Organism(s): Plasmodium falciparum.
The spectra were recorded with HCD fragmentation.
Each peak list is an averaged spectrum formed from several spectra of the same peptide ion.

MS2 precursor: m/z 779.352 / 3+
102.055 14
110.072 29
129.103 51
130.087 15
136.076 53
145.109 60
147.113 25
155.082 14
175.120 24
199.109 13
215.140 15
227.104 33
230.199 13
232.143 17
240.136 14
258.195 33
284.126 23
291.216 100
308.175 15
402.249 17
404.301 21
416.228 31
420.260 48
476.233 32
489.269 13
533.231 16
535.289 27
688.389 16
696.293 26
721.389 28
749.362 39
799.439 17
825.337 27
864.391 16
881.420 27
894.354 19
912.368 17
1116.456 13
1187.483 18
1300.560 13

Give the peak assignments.
291.216 (y1+ +K(itraq4)), 420.260 (y2+ +E), 535.289 (y3+ +D), 721.389 (y5+ +SV), 881.420 (y6+ +C(cam)), 533.231 (b3+ +(itraq4)-NC(cam)N), 696.293 (b4+ +Y), 825.337 (b5+ +E), 912.368 (b6+ +S), 1116.456 (b8+ +FG), 402.249 (y2-H2O+), 864.391 (y6-NH3+), 894.354 (b6-H2O+), 155.082 (int(GP)), 199.109 (int(PE-CO)), 227.104 (int(PE)), 284.126 (int(GPE)), 102.055 (E immonium), 136.076 (Y immonium), 145.109 (cleaved tag)

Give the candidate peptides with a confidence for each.
1. (itraq4)-NC(cam)NYESFGPELC(cam)SVDEK(itraq4) [almost certain]

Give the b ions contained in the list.
b3, b4, b5, b6 and b8.

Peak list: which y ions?
y1, y2, y3, y5 and y6.